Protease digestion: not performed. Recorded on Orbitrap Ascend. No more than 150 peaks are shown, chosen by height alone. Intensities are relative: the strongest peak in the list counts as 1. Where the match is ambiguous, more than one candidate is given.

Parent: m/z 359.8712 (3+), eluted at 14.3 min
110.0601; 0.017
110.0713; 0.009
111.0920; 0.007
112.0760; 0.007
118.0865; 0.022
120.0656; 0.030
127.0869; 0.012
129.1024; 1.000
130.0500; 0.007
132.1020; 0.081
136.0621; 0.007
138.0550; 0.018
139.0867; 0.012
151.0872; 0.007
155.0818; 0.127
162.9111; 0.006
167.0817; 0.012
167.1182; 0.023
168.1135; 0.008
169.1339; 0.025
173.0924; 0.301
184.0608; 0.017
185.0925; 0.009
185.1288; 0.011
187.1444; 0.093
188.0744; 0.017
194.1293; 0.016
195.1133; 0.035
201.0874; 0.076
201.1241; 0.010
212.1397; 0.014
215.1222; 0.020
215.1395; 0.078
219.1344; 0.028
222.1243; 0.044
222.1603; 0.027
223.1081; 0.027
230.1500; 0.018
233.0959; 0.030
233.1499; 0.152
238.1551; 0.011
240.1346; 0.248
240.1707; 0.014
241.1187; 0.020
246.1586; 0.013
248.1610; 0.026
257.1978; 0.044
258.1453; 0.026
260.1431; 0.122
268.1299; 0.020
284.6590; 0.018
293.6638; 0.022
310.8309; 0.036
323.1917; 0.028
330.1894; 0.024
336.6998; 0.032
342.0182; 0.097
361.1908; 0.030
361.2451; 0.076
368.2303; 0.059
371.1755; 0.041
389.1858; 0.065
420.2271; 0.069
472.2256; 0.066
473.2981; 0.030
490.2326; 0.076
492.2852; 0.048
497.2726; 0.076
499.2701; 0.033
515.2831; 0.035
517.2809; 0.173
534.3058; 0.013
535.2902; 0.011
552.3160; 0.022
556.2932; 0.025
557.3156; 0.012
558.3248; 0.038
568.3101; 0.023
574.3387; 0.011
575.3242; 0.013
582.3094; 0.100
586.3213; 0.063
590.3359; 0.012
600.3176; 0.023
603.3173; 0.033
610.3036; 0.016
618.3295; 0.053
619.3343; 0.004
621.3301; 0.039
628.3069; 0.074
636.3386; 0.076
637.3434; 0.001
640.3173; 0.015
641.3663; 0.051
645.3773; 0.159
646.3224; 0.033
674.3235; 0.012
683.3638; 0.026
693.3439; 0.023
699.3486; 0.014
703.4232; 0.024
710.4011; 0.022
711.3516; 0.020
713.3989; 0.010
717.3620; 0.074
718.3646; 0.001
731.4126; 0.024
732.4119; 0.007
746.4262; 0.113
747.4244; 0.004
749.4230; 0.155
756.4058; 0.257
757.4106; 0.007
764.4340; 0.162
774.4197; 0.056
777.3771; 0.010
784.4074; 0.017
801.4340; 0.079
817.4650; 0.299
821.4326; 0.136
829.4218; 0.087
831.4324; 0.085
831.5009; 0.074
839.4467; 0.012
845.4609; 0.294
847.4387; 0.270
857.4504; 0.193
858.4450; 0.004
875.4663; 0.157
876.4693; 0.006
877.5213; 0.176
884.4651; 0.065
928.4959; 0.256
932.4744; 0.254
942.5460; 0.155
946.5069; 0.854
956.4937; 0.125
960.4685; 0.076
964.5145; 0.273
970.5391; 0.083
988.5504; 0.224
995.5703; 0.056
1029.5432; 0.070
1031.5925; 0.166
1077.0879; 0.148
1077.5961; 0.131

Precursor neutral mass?
Neutral mass: 1076.592 Da; formula: (m/z − 1.00728) × 3.

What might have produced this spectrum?
AEKKEMKTI
How sure: 99%

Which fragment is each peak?
132.10 y1, 173.09 a2, 201.09 b2, 215.14 y2-H2O, 233.15 y2, 284.66 b5-H2O 2+, 293.66 b5 2+, 361.19 internal MKT, 371.18 internal KEM-H2O, 389.19 internal KEM, 490.23 internal EMKT, 492.29 y4, 515.28 internal EKKE, 517.28 internal KKEM, 558.32 a5, 568.31 b5-H2O, 586.32 b5, 603.32 y5-H2O, 621.33 y5, 699.35 b6-H2O, 717.36 b6, 718.36 b6 isotope, 731.41 y6-H2O, 732.41 y6-H2O isotope, 749.42 y6, 817.47 a7, 845.46 b7, 877.52 y7, 928.50 b8-H2O, 946.51 b8, 988.55 y8-H2O, 1077.60 parent

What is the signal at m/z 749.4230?
The m/z 749.4230 peak is y6, meaning the last 6 residues (KEMKTI), charge 1+.

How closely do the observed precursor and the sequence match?
Calculated m/z: 359.8706; error: +1.7 ppm.

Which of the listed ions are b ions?
b2, b5, b6, b7 and b8.